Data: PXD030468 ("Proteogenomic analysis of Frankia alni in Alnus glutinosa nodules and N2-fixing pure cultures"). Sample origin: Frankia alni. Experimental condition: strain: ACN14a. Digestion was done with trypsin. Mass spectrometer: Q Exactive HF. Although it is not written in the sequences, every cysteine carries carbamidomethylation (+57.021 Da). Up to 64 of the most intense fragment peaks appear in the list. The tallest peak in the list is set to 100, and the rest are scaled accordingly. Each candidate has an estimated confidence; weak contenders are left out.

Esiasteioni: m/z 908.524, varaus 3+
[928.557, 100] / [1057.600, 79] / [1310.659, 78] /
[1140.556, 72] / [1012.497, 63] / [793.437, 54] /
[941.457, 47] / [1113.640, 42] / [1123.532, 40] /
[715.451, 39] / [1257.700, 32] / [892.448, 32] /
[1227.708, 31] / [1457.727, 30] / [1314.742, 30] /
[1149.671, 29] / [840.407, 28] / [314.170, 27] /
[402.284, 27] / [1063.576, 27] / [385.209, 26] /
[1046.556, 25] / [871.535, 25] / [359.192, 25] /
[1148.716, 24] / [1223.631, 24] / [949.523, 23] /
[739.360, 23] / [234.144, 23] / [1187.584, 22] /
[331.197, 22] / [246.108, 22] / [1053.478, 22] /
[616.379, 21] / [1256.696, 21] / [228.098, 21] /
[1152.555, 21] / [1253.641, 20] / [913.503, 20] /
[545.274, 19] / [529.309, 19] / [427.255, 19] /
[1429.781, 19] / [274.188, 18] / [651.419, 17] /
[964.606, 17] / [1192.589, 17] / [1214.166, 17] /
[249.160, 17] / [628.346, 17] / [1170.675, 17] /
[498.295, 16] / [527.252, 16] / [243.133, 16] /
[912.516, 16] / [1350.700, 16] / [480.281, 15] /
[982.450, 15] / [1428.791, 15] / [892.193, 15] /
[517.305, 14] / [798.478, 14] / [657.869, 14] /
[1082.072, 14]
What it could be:
1) LALEAPIKQIAFNSGLEGGVVVDKVR (prob. 0.99)
PTMs: none; Molecular formula: C123H207N33O36; Share of listed intensity explained: 36%; Cleavages seen: 15 of 25; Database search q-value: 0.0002; Measured neutral mass: 2722.550 Da; Order not fixed by the main ion series: L1-E4, P6-A11, G19-V20, V25-R26
Ions assigned: 928.557: y9, 1057.600: y10, 1113.640: y21^2, 715.451: y6, 1227.708: y12, 1314.742: y13, 314.170: internal ALE, 402.284: y3, 385.209: internal ALEA, 871.535: y8, 1148.716: b11, 616.379: y5, 529.309: y10^2, 427.255: b4, 274.188: y2, 651.419: internal PIKQIA, 1170.675: y11, 498.295: b5, 480.281: b5-H2O, 1428.791: y14, 517.305: y4, 657.869: y13^2